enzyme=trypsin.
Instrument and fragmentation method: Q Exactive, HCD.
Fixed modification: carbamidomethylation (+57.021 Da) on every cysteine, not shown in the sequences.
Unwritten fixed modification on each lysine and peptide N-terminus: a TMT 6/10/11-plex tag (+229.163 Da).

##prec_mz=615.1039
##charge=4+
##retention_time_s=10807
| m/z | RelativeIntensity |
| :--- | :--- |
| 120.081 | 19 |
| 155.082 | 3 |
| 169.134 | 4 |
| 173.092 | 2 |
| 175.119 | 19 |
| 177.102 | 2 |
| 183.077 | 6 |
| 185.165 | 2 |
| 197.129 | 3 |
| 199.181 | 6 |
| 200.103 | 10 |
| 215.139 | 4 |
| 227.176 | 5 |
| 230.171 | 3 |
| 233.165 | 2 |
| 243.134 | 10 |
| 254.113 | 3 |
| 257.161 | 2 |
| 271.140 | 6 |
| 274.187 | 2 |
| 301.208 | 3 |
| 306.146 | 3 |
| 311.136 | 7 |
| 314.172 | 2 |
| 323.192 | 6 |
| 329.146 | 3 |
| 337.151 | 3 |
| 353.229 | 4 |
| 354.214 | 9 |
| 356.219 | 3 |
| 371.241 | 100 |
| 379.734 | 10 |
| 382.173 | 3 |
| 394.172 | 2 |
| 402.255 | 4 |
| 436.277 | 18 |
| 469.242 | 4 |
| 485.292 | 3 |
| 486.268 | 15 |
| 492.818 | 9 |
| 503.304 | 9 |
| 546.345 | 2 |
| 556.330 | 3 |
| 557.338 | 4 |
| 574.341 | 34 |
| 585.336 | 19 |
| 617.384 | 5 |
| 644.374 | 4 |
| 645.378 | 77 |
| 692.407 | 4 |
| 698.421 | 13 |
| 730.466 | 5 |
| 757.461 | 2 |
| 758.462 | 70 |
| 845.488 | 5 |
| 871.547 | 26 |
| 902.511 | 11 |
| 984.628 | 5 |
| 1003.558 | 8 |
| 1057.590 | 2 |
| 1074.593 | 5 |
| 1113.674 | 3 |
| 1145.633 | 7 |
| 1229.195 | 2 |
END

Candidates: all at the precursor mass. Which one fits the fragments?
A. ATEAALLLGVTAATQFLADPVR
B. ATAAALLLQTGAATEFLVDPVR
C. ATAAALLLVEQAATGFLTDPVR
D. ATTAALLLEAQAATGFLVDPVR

Answer: D, ATTAALLLEAQAATGFLVDPVR. Compare the matched b and y ions: 6 for A, 9 for B, 6 for C and 20 for D.

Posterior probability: 99%
Fragment assignments: immonium F 120.081, internal-TA-H2O 155.082, internal-PV-CO 169.134, internal-TA 173.092, y1 175.119, internal-PV 197.129, internal-LL-CO 199.181, internal-AQ 200.103, internal-LE-CO 215.139, internal-LL 227.176, whole tag 230.171, internal-LE 243.134, y2-NH3 257.161, internal-AQA 271.140, y2 274.187, b1 301.208, internal-TGF 306.146, internal-EAQ-H2O 311.136, internal-LEA 314.172, internal-EAQ 329.146, y3-H2O 353.229, y3-NH3 354.214, internal-LLE 356.219, y3 371.241, b2 402.255, y4-NH3 469.242, b3-H2O 485.292, y4 486.268, b3 503.304, a4 546.345, b4-H2O 556.330, b4 574.341, y5 585.336, a5 617.384, b5 645.378, y6 698.421, a6 730.466, b6 758.462, y7 845.488, b7 871.547, y8 902.511, b8 984.628, y9 1003.558, y10 1074.593, b9 1113.674, y11 1145.633, precursor²⁺ 1229.195